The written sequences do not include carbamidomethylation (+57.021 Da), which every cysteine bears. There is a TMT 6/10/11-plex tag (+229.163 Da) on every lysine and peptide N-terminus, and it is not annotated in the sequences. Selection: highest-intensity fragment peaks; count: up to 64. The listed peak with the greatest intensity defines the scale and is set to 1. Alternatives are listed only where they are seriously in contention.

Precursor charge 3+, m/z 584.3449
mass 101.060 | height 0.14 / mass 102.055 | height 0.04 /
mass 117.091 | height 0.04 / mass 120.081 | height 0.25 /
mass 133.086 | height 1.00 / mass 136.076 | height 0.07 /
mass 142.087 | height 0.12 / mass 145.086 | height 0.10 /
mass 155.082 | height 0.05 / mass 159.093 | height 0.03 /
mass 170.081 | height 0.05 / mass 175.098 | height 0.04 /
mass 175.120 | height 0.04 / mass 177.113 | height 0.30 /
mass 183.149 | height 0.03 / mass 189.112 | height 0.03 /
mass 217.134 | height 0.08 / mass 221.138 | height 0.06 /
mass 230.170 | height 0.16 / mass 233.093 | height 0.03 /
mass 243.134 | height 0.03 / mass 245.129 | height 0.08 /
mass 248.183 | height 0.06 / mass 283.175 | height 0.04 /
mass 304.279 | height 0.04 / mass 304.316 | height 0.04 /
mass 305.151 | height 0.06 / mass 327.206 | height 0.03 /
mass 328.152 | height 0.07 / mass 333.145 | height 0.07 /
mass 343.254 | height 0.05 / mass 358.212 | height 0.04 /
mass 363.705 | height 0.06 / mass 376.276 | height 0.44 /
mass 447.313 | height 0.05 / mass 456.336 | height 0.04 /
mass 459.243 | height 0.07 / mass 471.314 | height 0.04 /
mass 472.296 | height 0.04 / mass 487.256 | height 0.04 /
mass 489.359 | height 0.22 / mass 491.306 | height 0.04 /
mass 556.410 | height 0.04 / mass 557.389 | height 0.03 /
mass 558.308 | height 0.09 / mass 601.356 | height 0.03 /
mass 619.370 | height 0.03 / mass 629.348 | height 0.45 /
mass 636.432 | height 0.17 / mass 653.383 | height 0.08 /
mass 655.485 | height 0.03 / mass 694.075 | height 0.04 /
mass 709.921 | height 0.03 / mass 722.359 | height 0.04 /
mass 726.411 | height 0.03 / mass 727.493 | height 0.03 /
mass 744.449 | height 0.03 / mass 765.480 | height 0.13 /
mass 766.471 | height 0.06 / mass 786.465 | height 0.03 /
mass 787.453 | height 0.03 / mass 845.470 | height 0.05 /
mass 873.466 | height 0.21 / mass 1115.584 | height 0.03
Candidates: {"GGDVAPFIEFLK": "high"}
Modifications: only the fixed ones
Calculated monoisotopic mass: 1750.0071 Da
Matched intensity: 40%
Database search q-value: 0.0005
From protein: Protein FAM3C (Fam3c, Q810F4)
Location: 126-137
Organism: Rattus norvegicus
Precursor neutral mass: 1750.013 Da
Specificity: one end was not made by the enzyme
Residues the ladder does not order: G1-D3
Marked peaks: E immonium = 102.055, F immonium = 120.081, cleaved tag = 230.170, internal PFI = 358.212, y1 = 376.276, b3 = 459.243, internal PFIE = 487.256, y2 = 489.359, b4 = 558.308, b5 = 629.348, y3 = 636.432, b6 = 726.411, y4 = 765.480, a7 = 845.470, b7 = 873.466, b9 = 1115.584

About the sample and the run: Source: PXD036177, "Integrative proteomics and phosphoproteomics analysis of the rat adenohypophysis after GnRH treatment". Sample: Rattus norvegicus. Sample details: material: adenohypophysis; multiplexed conditions: negative control and GnRH (gonadorelin) treated. Protease for the digest: trypsin. Mass spectrometer Q Exactive HF, fragmentation HCD.